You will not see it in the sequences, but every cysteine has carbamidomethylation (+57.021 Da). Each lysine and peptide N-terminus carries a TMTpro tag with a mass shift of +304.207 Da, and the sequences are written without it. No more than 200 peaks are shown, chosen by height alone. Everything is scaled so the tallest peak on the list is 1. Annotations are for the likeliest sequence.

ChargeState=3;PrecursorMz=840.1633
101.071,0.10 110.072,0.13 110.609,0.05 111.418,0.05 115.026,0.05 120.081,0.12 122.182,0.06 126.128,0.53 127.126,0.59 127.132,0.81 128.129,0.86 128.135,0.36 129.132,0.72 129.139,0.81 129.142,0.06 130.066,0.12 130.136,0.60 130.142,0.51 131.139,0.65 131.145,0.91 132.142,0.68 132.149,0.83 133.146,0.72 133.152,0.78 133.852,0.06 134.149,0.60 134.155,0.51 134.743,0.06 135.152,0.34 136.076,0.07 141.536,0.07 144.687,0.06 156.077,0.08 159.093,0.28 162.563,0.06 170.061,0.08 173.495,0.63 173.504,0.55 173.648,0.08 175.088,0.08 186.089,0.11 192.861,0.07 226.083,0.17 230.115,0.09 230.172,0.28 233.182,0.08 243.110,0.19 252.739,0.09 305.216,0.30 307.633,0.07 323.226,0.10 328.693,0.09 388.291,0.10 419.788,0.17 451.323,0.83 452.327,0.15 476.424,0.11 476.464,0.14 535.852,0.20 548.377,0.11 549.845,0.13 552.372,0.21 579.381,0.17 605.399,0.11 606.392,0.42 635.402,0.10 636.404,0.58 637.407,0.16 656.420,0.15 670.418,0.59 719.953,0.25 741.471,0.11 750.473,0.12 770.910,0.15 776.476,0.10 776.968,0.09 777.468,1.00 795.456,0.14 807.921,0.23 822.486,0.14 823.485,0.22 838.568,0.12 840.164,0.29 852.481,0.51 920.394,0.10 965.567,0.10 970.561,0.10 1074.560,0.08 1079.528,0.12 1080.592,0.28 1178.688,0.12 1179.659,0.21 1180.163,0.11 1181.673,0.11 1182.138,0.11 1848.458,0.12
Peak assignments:
- 451.323: y1
- 552.372: y2
- 795.456: y5
- 852.481: y6
- 965.567: y7
- 1080.592: y8
- 1179.659: y9
- 419.788: b2++
- 549.845: b4++
- 606.392: b5++
- 670.418: b6++
- 719.953: b7++
- 777.468: b8++
- 840.164: prec+++
- 101.071: immonium Q
- 136.076: immonium Y
- 305.216: intact tag
- 126.128: reporter ion
- 127.126: reporter ion
- 127.132: reporter ion
- 128.129: reporter ion
- 128.135: reporter ion
- 129.132: reporter ion
- 129.139: reporter ion
- 129.142: reporter ion
- 130.136: reporter ion
- 130.142: reporter ion
- 131.139: reporter ion
- 131.145: reporter ion
- 132.142: reporter ion
- 132.149: reporter ion
- 133.146: reporter ion
- 133.152: reporter ion
- 134.149: reporter ion
- 134.155: reporter ion
- 135.152: reporter ion
- 452.327: y1 13C
Putative peptide: TKPYIQVDIGGGQ(+0.98)TK
Assignment confidence: 95%
Elemental formula: C95[13C]21H191N21[15N]6O33 | Mass error: +2.2 ppm | Backbone bonds with an ion: 10 of 14 | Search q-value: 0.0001 | Source protein: Endoplasmic reticulum chaperone BiP (Hspa5, P20029) | Protein positions: 125-139 | Protein's organism: Mus musculus

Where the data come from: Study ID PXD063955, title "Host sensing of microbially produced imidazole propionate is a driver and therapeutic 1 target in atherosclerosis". Organism of origin: Mus musculus. The digest was prepared with trypsin. Note that the data were acquired on Orbitrap Fusion with HCD fragmentation.